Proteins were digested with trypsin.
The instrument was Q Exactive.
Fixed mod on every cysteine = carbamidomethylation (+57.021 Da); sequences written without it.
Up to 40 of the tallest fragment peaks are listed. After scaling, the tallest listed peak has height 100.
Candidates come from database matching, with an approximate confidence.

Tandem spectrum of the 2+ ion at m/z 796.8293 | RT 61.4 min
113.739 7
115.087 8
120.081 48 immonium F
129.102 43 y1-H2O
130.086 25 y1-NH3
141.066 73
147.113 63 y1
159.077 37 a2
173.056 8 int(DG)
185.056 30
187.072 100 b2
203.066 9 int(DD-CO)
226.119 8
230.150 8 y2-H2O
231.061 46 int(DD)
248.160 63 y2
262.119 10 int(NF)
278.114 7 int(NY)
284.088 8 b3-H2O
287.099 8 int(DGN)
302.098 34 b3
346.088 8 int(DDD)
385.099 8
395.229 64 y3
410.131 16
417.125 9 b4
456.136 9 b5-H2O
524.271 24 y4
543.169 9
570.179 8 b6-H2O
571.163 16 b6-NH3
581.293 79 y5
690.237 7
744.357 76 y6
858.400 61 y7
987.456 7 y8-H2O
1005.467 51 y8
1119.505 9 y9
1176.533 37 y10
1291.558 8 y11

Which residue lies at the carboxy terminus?
K, that is, lysine.

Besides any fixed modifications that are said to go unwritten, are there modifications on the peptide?
No.

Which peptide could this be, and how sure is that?
1. ADDDGNFNYGEFTK [0.99]